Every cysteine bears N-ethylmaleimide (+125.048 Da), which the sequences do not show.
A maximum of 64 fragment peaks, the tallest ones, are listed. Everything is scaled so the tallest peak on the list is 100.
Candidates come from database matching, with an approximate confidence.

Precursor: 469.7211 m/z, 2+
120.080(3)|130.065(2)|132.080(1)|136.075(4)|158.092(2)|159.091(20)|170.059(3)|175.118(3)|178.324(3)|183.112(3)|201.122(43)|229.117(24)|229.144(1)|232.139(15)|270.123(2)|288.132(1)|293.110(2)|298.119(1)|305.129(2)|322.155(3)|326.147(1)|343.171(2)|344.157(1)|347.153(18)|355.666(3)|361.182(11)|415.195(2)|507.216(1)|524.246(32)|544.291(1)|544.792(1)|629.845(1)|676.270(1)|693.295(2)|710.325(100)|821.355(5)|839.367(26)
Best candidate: VEWYEGR
Match confidence: very high
Elemental formula: C43H59N11O13 | Calculated monoisotopic mass: 937.4294 Da | Backbone bonds with an ion: 6 of 6 | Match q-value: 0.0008 | Neutral mass: 937.428 Da
Annotated peaks: 136.08 is imm(Y), 158.09 is y1-NH3, 159.09 is imm(W), 175.12 is y1, 201.12 is a2, 229.12 is b2, 232.14 is y2, 293.11 is internal-YE, 343.17 is y3-H2O, 344.16 is y3-NH3, 347.15 is y5-NH3^2, 355.67 is y5^2, 361.18 is y3, 415.20 is b3, 507.22 is y4-NH3, 524.25 is y4, 693.30 is y5-NH3, 710.33 is y5, 821.36 is y6-H2O, 839.37 is y6

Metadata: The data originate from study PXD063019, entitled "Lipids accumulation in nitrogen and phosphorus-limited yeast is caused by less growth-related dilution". Species listed for the study: Yarrowia lipolytica and Rhodotorula toruloides. Sample details: strain: IFO0880; material: cells; method: label-free data-dependent acquisition, Orbitrap Fusion Lumos. Proteins were proteolysed with trypsin. Fragmentation type: HCD.